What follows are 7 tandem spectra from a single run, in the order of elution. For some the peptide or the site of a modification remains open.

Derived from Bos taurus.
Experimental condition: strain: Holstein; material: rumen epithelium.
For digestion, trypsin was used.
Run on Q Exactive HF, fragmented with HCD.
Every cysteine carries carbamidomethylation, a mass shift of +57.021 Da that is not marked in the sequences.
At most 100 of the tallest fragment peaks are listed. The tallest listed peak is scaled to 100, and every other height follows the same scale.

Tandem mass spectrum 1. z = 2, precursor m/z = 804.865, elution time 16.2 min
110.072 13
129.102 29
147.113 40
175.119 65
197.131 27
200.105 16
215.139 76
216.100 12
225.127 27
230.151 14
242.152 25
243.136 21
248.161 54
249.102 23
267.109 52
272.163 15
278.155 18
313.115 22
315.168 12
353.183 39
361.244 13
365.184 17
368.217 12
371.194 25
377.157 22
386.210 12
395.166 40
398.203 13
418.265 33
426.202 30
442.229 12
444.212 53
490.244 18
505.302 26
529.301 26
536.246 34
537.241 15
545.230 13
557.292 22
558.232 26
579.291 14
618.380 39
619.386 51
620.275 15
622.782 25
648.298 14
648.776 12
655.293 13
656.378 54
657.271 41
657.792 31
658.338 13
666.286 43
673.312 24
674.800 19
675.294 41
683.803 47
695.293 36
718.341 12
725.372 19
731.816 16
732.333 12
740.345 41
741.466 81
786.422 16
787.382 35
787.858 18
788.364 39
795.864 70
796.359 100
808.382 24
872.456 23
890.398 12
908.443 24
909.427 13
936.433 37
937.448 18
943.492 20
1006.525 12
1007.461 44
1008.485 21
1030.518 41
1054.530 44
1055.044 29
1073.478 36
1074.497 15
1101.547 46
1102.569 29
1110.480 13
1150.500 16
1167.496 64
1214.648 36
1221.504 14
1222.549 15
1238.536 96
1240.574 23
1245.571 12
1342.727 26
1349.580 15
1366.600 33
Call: no peptide assigned

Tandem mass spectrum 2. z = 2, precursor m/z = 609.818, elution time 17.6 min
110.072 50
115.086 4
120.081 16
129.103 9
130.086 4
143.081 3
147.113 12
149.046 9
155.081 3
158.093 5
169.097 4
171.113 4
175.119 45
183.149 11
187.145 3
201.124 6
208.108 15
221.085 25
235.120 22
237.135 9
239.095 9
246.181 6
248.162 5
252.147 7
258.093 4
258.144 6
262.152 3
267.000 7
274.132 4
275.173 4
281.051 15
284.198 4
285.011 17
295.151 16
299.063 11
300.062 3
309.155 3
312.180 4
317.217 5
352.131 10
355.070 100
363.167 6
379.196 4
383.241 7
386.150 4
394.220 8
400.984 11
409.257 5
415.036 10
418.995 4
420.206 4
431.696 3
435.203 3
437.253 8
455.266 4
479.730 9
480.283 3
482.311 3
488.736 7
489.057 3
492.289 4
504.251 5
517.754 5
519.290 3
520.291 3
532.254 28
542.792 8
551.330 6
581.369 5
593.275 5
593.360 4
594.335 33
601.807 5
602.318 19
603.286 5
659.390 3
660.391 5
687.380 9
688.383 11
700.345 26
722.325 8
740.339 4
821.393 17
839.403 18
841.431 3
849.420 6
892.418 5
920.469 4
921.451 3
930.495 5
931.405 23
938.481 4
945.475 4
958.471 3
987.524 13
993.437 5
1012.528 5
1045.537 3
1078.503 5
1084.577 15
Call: QPT(-h2o)PLPAPCQK [35%]
Fragment matches: 129.10 y1-H2O, 130.09 y1-NH3, 147.11 y1, 208.11 b2-H2O, 258.14 y2-NH3, 275.17 y2, 309.16 b3, 435.20 y3, 519.29 b5, 532.25 y4, 603.29 y5, 659.39 a7, 687.38 b7, 700.35 y6

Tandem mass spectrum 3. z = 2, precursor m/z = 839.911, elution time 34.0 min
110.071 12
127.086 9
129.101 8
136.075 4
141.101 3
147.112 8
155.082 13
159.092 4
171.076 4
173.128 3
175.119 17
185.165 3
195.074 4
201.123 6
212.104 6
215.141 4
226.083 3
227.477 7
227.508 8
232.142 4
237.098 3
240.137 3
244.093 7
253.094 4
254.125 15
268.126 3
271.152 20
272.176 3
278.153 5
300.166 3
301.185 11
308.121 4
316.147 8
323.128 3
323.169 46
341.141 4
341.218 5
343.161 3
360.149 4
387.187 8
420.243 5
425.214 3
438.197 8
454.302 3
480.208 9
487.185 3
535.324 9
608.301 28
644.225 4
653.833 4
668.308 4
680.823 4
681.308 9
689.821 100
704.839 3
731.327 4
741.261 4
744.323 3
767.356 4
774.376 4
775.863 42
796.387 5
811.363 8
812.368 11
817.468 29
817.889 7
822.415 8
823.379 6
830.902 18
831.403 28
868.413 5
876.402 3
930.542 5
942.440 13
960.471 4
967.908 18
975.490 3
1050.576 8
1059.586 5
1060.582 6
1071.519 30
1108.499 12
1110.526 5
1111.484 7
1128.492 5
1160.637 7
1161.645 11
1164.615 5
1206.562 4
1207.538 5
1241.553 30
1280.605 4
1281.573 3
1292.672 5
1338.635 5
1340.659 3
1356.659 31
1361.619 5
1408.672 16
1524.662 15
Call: none found

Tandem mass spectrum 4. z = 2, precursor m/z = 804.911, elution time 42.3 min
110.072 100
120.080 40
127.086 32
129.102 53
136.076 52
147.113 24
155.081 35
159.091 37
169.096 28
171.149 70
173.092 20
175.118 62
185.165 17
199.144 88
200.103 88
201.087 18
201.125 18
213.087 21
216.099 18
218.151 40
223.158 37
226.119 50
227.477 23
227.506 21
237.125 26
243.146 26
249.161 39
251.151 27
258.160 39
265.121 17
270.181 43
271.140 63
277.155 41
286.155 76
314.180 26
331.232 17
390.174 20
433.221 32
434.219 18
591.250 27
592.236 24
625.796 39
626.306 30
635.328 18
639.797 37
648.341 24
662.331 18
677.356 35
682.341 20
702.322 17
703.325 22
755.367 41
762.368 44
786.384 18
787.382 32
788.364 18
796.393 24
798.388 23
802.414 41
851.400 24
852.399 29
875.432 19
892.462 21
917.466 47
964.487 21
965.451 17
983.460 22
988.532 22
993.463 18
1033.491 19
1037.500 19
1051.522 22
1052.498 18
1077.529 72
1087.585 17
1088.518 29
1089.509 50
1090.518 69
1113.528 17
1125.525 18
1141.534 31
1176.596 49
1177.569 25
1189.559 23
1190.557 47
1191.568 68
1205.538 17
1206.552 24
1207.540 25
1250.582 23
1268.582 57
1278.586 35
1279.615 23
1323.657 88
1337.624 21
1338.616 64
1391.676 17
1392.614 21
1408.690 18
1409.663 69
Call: VWFVSNIDGTHIAK plus a sodium ion in place of a proton (+21.982 Da), site not determined [90%]
Fragment matches: 110.07 Imm-H, 120.08 Imm-F, 129.10 y1-H2O, 147.11 y1, 159.09 Imm-W, 201.13 y2-NH3, 218.15 y2, 258.16 a2, 286.16 b2, 331.23 y3, 433.22 b3, 639.80 b11++, 662.33 y12++, 755.37 y13++, 796.39 precursor-NH3++, 965.45 b8-H2O, 983.46 b8, 1077.53 y10, 1113.53 a10, 1141.53 b10, 1176.60 y11, 1278.59 b11, 1323.66 y12, 1391.68 b12

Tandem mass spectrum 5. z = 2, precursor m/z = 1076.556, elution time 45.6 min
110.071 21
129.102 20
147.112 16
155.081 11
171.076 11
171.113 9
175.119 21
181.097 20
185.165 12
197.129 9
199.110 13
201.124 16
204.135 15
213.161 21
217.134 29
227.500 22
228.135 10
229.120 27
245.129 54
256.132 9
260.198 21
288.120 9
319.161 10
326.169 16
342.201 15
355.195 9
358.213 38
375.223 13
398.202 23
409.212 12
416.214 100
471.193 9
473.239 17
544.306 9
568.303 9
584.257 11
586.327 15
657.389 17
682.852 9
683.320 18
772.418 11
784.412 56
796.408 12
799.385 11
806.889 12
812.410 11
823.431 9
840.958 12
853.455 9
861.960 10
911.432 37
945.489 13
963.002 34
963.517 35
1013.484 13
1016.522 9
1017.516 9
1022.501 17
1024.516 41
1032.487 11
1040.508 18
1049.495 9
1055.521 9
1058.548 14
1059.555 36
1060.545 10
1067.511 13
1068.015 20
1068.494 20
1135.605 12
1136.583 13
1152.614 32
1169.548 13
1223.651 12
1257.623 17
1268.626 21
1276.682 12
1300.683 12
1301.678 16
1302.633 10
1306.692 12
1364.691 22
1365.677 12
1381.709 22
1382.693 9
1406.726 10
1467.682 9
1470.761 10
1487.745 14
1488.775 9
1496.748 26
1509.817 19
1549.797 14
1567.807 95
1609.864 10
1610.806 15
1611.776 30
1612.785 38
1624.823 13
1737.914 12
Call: VIEVSHWGNIAVEENVDLK selected as M+1 [15%] or VIEVSHWGN(deam)IAVEENVDLK [15%]
Fragment matches (top candidate): 110.07 Imm-H, 129.10 y1-H2O, 147.11 y1, 185.17 a2, 213.16 b2, 260.20 y2, 342.20 b3, 375.22 y3, 568.30 b10++, 812.41 y14++, 945.49 y8, 1016.52 y9, 1017.52 y18-H2O++, 1022.50 b9, 1135.61 b10, 1300.68 y12, 1301.68 y12 isotope

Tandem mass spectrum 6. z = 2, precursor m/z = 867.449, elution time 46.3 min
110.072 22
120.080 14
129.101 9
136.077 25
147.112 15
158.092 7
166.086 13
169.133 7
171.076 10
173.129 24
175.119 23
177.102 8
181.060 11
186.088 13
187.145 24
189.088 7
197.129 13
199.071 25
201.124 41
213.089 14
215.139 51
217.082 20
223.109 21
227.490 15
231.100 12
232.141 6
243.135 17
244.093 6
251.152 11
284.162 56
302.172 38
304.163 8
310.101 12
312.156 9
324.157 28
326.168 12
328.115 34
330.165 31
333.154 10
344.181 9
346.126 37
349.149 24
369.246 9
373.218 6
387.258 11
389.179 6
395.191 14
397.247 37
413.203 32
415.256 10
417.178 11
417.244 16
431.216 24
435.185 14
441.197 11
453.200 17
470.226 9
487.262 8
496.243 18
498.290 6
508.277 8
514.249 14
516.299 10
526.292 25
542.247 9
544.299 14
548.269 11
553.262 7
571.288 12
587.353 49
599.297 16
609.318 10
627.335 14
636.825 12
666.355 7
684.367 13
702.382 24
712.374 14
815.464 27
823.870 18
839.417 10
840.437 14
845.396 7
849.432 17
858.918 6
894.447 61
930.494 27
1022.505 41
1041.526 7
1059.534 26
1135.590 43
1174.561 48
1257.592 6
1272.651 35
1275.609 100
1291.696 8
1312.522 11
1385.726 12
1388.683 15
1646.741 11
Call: NAYLHLQPFYNPTR [99%]
Fragment matches: 110.07 Imm-H, 120.08 Imm-F, 136.08 Imm-Y, 158.09 a2, 175.12 y1, 186.09 b2, 349.15 b3, 373.22 y3, 487.26 y4, 599.30 b5, 636.83 y10++, 684.37 y11-H2O++, 712.37 b6, 840.44 b7, 858.92 precursor-NH3++, 894.45 y7, 1022.51 y8, 1135.59 y9, 1272.65 y10, 1385.73 y11

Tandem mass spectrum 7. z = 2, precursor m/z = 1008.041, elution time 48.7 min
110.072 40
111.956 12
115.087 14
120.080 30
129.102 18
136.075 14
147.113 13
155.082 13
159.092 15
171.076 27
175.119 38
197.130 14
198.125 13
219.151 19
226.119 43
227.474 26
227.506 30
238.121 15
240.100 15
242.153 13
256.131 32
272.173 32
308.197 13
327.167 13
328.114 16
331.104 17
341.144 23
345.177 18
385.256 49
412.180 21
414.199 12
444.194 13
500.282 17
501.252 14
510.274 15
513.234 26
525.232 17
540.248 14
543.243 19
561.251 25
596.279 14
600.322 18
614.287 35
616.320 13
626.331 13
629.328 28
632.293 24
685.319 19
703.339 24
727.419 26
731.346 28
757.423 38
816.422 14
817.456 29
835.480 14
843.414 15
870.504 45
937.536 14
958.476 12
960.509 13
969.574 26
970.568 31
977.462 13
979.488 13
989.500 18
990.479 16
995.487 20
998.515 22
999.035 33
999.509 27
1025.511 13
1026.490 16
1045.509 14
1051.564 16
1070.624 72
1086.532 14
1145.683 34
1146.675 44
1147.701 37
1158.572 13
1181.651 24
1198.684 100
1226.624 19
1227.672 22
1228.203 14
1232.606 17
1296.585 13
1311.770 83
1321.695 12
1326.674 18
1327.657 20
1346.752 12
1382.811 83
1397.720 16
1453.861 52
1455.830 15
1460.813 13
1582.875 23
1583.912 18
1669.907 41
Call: ATTASEAALQTVIKEDLPR selected as M+1 [99%]
Fragment matches: 155.08 b2-H2O, 175.12 y1, 256.13 b3-H2O, 272.17 y2, 327.17 b4-H2O, 345.18 b4, 385.26 y3, 414.20 b5-H2O, 500.28 y4, 543.24 b6-H2O, 561.25 b6, 614.29 b7-H2O, 629.33 y5, 632.29 b7, 685.32 b8-H2O, 703.34 b8, 727.42 y13++, 757.42 y6, 816.42 b9, 870.50 y7, 969.57 y8, 999.04 precursor-NH3++, 1045.51 b11, 1070.62 y9, 1181.65 y10-NH3, 1198.68 y10, 1311.77 y11, 1382.81 y12, 1453.86 y13, 1582.88 y14, 1669.91 y15